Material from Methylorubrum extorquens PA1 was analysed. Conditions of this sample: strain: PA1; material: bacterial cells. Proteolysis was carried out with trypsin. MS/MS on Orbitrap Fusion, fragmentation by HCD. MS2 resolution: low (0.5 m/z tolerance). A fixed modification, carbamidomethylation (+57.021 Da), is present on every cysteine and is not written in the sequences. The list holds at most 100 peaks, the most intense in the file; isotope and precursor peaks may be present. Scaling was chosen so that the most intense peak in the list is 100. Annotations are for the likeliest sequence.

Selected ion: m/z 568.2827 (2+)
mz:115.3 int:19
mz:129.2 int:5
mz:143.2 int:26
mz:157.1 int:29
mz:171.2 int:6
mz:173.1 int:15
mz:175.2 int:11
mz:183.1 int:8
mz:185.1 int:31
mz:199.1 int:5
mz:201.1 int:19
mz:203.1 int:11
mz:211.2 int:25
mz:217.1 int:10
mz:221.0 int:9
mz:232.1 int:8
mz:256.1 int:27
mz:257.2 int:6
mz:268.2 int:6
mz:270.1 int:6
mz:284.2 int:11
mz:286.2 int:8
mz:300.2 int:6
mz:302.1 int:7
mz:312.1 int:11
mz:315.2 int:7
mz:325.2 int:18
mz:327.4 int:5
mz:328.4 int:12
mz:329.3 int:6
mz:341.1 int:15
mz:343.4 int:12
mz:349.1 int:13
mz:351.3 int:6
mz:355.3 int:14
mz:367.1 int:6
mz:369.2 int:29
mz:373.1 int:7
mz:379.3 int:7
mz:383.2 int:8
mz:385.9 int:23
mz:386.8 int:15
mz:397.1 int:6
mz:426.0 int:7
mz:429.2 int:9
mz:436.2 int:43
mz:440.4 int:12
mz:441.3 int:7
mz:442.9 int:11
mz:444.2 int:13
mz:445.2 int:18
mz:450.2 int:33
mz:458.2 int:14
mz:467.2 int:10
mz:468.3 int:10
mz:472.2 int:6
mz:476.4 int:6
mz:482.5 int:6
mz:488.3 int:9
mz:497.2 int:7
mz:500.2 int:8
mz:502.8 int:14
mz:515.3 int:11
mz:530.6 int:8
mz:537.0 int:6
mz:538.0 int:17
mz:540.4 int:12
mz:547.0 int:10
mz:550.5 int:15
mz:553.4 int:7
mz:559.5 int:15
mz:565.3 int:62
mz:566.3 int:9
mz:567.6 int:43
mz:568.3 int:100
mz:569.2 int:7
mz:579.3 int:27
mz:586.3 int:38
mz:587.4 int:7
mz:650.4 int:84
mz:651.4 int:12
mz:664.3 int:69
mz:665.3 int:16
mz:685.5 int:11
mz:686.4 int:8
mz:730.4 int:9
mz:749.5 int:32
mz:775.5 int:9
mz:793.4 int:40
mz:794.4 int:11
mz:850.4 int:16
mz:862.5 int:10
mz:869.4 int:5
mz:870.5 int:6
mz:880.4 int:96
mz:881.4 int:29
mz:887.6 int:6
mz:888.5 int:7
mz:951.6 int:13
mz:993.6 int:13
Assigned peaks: 175.2 [y1]; 349.1 [y3]; 436.2 [y4]; 565.3 [y5]; 664.3 [y6]; 793.4 [y7]; 880.4 [y8]; 993.6 [y9]; 497.2 [y9++]; 143.2 [b2]; 256.1 [b3]; 472.2 [b5]; 157.1 [y1-H2O]; 862.5 [y8-H2O]; 325.2 [b4-H2O]; 553.4 [b6-H2O]; 315.2 [a4]; 559.5 [precursor-H2O++]; 566.3 [y5 isotope]; 665.3 [y6 isotope]; 794.4 [y7 isotope]; 881.4 [y8 isotope]
Assignment: AALSEVESSSR
Chance of being right: 99%
Molecular formula: C45H78N14O20
Theoretical neutral mass: 1134.5517 Da
Bond coverage: 8 of 10
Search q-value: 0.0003
Observed mass: 1134.551 Da
Order not shown by the fragments: none